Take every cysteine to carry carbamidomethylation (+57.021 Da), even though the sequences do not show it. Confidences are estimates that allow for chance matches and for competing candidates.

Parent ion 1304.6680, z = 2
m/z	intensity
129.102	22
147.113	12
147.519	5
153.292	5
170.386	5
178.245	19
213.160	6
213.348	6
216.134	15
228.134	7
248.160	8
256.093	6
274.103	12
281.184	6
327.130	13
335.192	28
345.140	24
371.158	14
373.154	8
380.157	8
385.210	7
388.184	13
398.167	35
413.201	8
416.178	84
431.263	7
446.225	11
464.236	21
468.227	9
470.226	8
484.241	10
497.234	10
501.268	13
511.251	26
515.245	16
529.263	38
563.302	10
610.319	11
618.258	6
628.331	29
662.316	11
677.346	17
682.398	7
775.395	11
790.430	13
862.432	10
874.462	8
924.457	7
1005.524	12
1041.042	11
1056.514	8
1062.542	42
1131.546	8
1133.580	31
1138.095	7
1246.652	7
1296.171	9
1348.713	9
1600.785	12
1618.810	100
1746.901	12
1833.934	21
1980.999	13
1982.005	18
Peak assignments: no ion series assigned
Ranking: no confident match
Precursor neutral mass: 2607.321 Da

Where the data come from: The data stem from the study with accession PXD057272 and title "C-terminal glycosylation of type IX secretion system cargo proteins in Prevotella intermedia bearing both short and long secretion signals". The sample was sourced from Prevotella intermedia ATCC 25611 = DSM 20706. Recorded for this sample: strain: ATCC 25611; medium: brain-heart infusion and tryptic soy broth with hemin, vitamin K and cysteine; time: 24 h growth. Enzyme: trypsin. Data were collected on Orbitrap Fusion Lumos.